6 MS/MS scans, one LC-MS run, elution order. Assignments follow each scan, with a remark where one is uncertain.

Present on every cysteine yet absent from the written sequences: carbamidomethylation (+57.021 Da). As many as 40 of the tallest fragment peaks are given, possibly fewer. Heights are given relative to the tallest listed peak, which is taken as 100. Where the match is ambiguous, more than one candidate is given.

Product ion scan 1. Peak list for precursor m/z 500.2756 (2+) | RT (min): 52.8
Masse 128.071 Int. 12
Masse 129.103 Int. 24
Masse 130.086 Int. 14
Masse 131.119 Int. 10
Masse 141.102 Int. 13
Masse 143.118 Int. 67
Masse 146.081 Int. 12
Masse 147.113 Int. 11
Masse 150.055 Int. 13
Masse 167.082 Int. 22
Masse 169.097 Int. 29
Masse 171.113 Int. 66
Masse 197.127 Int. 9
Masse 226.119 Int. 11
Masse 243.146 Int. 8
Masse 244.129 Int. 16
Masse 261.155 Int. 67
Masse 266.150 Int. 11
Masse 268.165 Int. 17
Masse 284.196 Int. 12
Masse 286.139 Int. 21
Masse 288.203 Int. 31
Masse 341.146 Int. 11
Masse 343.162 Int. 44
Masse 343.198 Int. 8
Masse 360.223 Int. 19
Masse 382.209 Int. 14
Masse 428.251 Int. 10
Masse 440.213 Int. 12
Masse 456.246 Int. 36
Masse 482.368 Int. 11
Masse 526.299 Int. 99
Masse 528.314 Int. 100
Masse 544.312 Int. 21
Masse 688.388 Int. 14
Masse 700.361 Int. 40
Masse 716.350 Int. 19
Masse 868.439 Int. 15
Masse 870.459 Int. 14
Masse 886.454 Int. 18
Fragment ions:
- 129.103: y1-H2O
- 130.086: y1-NH3
- 143.118: a2
- 147.113: y1
- 171.113: b2
- 243.146: y2-H2O
- 244.129: y2-NH3
- 261.155: y2
- 284.196: b3
- 286.139: int. LGD
- 343.162: int. GLGD
- 343.198: y3-NH3
- 360.223: y3
- 428.251: a5
- 456.246: b5
- 544.312: y5
- 716.350: y7
- 868.439: y9-H2O
- 886.454: y9
Putative IDs:
1) IGLGDP(+15.99)AVNK: 65%

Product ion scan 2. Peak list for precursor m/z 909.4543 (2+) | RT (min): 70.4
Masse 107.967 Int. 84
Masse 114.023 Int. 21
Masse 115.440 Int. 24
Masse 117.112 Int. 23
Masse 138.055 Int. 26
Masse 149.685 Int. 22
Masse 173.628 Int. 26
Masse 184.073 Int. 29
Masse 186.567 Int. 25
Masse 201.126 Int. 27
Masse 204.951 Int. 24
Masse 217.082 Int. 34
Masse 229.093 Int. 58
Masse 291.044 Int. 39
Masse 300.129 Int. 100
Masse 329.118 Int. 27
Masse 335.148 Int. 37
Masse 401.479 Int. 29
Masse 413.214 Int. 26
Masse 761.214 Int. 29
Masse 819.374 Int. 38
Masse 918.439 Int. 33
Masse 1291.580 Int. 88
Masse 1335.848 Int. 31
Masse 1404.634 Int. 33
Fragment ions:
- 229.093: b2
- 300.129: b3
- 335.148: y2
- 413.214: b4
- 819.374: y7
- 918.439: y8
- 1291.580: y12
Putative IDs:
1) NNALLSQSAVGALQDCR at M+1: 90%

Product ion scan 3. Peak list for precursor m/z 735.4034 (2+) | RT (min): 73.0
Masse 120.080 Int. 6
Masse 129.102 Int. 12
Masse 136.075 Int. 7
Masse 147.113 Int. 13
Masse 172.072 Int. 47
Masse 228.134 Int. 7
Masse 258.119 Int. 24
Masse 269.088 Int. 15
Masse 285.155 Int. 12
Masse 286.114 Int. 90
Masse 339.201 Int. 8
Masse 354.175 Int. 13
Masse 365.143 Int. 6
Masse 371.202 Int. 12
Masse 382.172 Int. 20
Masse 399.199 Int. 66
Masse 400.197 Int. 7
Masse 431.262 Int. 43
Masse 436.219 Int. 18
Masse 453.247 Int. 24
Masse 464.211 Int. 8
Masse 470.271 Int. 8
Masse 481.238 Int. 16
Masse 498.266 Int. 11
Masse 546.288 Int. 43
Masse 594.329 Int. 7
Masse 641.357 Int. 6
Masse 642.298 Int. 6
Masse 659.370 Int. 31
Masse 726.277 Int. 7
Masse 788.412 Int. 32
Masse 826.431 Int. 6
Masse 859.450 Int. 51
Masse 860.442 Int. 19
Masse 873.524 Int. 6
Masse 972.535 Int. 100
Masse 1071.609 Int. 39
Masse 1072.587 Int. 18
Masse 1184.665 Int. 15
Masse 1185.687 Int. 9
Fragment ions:
- 129.102: y1-H2O
- 147.113: y1
- 172.072: b2
- 228.134: int. NL
- 258.119: a3
- 269.088: b3-NH3
- 285.155: int. GNL
- 286.114: b3
- 371.202: a4
- 382.172: b4-NH3
- 399.199: b4
- 431.262: y4
- 470.271: a5
- 481.238: b5-NH3
- 498.266: b5
- 546.288: y5
- 594.329: b6-NH3
- 641.357: y12-NH3++
- 659.370: y6
- 788.412: y7
- 859.450: y8
- 972.535: y9
- 1071.609: y10
Putative IDs:
1) NGNLVLAELN(+0.98)GQVK: 99%

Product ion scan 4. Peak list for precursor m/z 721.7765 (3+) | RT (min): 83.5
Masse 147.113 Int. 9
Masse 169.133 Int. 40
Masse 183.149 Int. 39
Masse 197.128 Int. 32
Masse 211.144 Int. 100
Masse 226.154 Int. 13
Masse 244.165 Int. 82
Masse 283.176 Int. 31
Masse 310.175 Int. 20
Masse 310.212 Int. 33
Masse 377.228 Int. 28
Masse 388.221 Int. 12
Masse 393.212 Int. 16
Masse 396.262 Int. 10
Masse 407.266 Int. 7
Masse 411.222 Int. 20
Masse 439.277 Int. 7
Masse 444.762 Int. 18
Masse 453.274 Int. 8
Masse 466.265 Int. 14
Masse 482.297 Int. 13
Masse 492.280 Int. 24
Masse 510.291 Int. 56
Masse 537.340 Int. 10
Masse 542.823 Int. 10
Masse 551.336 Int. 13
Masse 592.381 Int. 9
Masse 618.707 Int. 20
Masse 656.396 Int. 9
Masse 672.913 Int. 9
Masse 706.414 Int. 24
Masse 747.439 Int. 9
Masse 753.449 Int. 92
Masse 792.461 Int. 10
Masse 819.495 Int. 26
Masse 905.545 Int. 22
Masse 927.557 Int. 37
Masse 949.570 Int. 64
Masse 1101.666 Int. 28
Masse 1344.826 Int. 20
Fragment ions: none
Putative IDs: none found

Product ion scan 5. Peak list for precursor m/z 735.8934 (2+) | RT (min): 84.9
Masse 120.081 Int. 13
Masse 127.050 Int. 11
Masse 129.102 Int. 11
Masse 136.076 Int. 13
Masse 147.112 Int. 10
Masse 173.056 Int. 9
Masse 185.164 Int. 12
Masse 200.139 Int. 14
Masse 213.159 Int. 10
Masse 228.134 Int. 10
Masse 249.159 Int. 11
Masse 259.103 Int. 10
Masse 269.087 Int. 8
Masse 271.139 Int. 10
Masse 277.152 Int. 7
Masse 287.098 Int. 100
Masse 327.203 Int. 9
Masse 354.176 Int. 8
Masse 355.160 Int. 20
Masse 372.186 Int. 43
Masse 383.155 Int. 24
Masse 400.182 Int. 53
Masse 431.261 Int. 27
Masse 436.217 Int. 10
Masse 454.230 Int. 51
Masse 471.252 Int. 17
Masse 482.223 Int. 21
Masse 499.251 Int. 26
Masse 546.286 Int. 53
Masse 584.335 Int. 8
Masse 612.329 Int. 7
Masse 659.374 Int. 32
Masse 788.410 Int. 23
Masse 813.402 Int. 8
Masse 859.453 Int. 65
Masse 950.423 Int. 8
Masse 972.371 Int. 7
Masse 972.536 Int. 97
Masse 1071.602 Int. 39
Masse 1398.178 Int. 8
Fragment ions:
- 129.102: y1-H2O
- 147.112: y1
- 173.056: b2
- 185.164: int. LV-CO
- 200.139: int. NL-CO
- 213.159: int. LV
- 228.134: int. NL
- 259.103: a3
- 269.087: b3-H2O
- 287.098: b3
- 327.203: int. NLV
- 372.186: a4
- 383.155: b4-NH3
- 400.182: b4
- 431.261: y4
- 471.252: a5
- 482.223: b5-NH3
- 499.251: b5
- 546.286: y5
- 584.335: y11-NH3++
- 612.329: b6
- 659.374: y6
- 788.410: y7
- 859.453: y8
- 972.536: y9
- 1071.602: y10
Putative IDs:
1) N(+0.98)GNLVLAELN(+0.98)GQVK: 90%

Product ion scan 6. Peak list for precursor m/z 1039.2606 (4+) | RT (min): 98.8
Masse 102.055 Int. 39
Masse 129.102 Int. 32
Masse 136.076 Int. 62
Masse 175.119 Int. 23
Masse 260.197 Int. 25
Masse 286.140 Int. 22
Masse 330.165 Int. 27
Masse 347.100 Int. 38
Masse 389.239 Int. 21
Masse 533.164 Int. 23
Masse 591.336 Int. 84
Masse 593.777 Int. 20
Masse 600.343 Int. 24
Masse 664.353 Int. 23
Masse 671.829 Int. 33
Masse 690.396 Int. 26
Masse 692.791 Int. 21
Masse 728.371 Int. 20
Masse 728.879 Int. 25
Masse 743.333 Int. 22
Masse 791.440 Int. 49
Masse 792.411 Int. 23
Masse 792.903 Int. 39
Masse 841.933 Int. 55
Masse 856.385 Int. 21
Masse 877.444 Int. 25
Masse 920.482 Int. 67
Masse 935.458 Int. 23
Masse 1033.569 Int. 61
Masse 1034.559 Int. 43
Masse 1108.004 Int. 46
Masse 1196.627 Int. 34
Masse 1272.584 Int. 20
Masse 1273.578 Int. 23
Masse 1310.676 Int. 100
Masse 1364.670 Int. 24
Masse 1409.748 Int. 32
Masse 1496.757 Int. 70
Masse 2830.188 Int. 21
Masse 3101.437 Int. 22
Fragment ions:
- 102.055: immonium E
- 129.102: y1-H2O
- 136.076: immonium Y
- 260.197: y2
- 286.140: int. VAD
- 330.165: int. ELS
- 347.100: int. ADC
- 389.239: y3
- 591.336: y5
- 600.343: b5
- 671.829: b13++
- 690.396: y6
- 728.371: b14++
- 728.879: b14++ isotope
- 791.440: y7
- 792.411: b16++
- 841.933: b17++
- 877.444: b18++
- 920.482: y8
- 1033.569: y9
- 1034.559: y18++
- 1108.004: b22++
- 1196.627: y10
- 1272.584: b25++
- 1310.676: y11
- 1409.748: y12
- 1496.757: y13
Putative IDs:
1) RVESKPGSATAEEIGAVADCGELSELSVNYLETVTTELK at M+1: 90%

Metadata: Organisms in this study: Physcomitrium patens and Arabidopsis thaliana. Digest: trypsin. MS instrument: Q Exactive.